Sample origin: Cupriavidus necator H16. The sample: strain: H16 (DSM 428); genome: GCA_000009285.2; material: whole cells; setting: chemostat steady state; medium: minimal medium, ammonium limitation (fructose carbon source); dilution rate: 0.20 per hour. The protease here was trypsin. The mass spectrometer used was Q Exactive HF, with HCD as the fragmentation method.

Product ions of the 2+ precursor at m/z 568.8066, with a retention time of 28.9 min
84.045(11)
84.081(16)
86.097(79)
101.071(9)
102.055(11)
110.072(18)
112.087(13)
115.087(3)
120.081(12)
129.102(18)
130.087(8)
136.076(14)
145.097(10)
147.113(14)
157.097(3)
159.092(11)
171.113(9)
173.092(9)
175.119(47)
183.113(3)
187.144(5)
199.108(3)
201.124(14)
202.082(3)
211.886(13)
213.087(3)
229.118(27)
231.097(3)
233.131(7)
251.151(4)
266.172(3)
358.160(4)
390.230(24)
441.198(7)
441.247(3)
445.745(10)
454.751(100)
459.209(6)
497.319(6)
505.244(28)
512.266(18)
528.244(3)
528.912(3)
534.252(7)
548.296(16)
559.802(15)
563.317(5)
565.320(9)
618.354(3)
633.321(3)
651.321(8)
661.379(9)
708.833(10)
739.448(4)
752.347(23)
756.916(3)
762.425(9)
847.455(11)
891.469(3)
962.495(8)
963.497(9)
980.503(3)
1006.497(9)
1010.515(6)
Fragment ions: y1 (175.119), y4 (565.320), y6(2+) (390.230), y7(2+) (454.751), y8(2+) (512.266), b2 (229.118), b3 (358.160), b4 (459.209), b8 (962.495), y4-17 (548.296), y5-17 (661.379), y6-17 (762.425), y7-17 (891.469), y7-18(2+) (445.745), y8-17 (1006.497), b4-18 (441.198), a2 (201.124), precursor-18(2+) (559.802), ET-18 internal (213.087), ET internal (231.097), imm E-18 (84.045), imm L/I (86.097), imm E (102.055), imm R-17 (112.087), imm F (120.081), b8+i (963.497)
Rank 1: LDETISFRR (near certain, 99%)
Calculated monoisotopic mass: 1135.5986 Da | Precursor error: +0.1 ppm | Protein: Succinate dehydrogenase iron-sulfur subunit (sdhB, Q0K8G0) | Organism: Cupriavidus necator